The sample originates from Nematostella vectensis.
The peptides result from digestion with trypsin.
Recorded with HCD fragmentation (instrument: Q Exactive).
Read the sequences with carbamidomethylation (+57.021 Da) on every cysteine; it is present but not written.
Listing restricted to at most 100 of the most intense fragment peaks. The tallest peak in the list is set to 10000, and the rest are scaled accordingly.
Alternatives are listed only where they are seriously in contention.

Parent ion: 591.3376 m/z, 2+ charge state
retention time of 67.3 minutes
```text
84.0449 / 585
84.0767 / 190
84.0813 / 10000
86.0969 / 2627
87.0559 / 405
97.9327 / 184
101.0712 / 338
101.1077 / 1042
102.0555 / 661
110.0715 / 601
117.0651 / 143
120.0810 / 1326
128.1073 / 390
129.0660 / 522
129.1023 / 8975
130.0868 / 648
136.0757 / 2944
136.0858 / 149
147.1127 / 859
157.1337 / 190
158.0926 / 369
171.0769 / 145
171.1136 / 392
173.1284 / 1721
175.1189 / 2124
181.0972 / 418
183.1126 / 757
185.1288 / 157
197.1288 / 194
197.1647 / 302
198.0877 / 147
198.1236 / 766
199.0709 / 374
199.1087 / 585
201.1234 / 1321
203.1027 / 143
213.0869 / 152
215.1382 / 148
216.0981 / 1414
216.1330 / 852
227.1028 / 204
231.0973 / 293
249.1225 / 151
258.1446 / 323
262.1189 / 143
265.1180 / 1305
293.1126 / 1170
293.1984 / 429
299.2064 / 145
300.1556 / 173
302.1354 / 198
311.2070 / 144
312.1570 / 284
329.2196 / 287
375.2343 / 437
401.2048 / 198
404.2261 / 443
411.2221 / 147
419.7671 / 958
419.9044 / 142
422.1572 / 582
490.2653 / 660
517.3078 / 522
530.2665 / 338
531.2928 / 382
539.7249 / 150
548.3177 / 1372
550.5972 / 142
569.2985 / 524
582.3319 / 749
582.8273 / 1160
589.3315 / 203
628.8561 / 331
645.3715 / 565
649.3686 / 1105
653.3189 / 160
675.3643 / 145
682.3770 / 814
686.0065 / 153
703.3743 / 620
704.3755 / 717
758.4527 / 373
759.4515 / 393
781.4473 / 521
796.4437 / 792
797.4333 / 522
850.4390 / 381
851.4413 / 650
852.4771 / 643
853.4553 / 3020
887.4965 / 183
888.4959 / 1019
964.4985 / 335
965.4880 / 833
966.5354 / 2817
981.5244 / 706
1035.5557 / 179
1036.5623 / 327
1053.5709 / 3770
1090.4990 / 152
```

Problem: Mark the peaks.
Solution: 175.1189 (y1); 548.3177 (y4); 649.3686 (y5); 796.4437 (y6); 853.4553 (y7); 966.5354 (y8); 1053.5709 (y9); 216.1330 (b2); 329.2196 (b3); 158.0926 (y1-NH3); 531.2928 (y4-NH3); 1035.5557 (y9-H2O); 1036.5623 (y9-NH3); 198.1236 (b2-H2O); 199.1087 (b2-NH3); 311.2070 (b3-H2O); 101.1077 (a1); 582.3319 (parent-H2O²⁺); 582.8273 (parent-NH3²⁺); 258.1446 (int. SLG); 84.0813 (imm K-NH3); 86.0969 (imm L/I); 120.0810 (imm F); 136.0757 (imm Y)

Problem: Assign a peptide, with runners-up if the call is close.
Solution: KSLGFTPYLR
ID confidence: 0.99

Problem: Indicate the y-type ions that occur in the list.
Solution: y1, y4, y5, y6, y7, y8 and y9.

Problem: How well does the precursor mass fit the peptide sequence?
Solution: Using the theoretical m/z of 591.3375, one obtains an error of +0.2 ppm.

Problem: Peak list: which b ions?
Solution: b2 and b3.

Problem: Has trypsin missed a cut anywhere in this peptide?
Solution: The missed-cleavage count is 1, with no cut after K1.